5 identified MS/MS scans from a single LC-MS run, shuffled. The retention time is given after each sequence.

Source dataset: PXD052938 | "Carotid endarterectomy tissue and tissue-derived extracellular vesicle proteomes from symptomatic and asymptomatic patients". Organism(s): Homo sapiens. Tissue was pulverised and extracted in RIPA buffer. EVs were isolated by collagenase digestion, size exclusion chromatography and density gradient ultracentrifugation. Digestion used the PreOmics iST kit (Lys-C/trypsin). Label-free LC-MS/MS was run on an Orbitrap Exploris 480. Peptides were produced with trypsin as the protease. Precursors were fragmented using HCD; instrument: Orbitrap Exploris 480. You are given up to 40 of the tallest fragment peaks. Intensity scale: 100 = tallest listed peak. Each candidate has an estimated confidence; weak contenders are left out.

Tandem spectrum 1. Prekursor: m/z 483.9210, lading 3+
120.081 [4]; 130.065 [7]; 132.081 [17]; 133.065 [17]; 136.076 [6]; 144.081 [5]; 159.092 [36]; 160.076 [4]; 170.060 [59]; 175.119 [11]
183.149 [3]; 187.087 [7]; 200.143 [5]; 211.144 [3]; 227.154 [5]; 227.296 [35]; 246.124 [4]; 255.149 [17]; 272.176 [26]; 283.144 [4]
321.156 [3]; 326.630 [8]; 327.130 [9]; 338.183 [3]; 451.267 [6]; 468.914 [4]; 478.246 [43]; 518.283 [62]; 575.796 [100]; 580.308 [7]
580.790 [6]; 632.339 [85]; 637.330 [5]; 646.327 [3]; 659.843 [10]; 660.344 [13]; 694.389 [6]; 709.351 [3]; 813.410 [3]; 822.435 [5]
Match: WIDGRLEELYR [99%]
Annotated peaks:
mz,ion
136.08,immonium Y
159.09,immonium W
175.12,y1+
272.18,a2+
321.16,y2-NH3+
338.18,y2+
451.27,y3+
478.25,p-NH3+++
518.28,y8++
575.80,y9++
580.31,y4+
632.34,y10++
709.35,y5+
822.44,y6+
Retention time: 50.8 min

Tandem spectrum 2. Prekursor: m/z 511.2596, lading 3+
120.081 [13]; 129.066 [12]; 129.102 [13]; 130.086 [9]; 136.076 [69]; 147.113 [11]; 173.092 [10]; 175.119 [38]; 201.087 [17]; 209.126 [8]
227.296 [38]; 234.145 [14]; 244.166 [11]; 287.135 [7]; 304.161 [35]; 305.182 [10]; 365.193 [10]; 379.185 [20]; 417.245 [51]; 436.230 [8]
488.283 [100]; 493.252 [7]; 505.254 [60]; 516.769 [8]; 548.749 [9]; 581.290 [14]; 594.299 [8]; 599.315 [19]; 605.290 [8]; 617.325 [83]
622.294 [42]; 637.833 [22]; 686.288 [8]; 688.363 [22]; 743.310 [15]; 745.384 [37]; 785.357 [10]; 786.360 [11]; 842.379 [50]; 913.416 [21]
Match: QELEREEEALASK [99%]
Annotated peaks:
mz,ion
129.10,y1-H2O+
130.09,y1-NH3+
147.11,y1+
234.15,y2+
305.18,y3+
365.19,y7-H2O++
505.25,p-H2O+++
516.77,y9++
548.75,b9-H2O++
581.29,y10++
605.29,b10-H2O++
637.83,y11++
Retention time: 24.2 min

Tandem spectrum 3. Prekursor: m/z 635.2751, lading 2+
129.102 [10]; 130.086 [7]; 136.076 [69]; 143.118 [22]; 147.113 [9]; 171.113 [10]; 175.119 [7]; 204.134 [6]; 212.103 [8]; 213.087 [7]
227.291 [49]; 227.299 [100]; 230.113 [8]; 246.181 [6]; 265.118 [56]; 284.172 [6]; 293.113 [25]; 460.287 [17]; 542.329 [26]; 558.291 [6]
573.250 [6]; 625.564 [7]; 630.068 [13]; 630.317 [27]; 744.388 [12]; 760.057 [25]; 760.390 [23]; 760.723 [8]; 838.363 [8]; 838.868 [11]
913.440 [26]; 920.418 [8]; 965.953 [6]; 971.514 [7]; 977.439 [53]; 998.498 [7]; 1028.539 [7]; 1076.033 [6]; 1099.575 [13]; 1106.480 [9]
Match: YEGGGTM[+15.9949]FTYK [99%]
Annotated peaks:
mz,ion
129.10,y1-H2O+
130.09,y1-NH3+
136.08,immonium Y
147.11,y1+
265.12,a2+
293.11,b2+
558.29,y4+
913.44,y9-CH4SO+
920.42,y8+
977.44,y9+
1106.48,y10+
Retention time: 25.7 min

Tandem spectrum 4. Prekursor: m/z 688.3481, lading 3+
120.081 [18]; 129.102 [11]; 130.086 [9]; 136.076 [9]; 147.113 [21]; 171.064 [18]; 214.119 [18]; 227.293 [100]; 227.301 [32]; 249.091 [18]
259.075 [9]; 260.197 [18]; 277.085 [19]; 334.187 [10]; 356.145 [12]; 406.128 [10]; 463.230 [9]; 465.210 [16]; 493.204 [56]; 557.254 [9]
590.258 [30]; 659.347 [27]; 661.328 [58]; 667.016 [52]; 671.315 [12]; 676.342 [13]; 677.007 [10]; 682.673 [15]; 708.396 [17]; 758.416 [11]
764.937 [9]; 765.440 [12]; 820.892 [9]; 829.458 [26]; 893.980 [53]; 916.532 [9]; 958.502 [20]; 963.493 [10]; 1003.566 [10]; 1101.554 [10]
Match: M[+15.9949]EEEIRQQSDEVLTVIK [99%]
Annotated peaks:
mz,ion
129.10,y1-H2O+
130.09,y1-NH3+
147.11,y1+
249.09,a2+
259.08,b2-H2O+
260.20,y2+
277.09,b2+
406.13,b3+
667.02,p-CH4SO+++
682.67,p-NH3+++
708.40,y12++
764.94,y13++
765.44,y13++ iso1
829.46,y14++
893.98,y15++
916.53,y8+
958.50,y16++
1003.57,y9+
Retention time: 44.4 min

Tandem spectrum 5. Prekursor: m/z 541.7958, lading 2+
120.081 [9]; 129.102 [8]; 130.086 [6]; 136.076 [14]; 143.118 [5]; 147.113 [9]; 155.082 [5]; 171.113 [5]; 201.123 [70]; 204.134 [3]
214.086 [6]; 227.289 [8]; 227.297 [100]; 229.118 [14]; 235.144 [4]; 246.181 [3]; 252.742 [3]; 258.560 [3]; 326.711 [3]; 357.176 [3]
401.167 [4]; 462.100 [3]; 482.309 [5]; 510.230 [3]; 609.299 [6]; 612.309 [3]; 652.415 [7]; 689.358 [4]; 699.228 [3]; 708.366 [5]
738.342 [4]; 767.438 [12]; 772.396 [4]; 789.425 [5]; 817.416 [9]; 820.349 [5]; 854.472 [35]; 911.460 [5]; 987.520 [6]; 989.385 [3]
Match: DLSDGIHVVK [99%]
Annotated peaks:
mz,ion
129.10,y1-H2O+
130.09,y1-NH3+
143.12,internal GI-CO
147.11,y1+
171.11,internal GI
201.12,a2+
229.12,b2+
246.18,y2+
326.71,y6++
482.31,y4+
652.42,y6+
738.34,b7+
767.44,y7+
854.47,y8+
Retention time: 29.9 min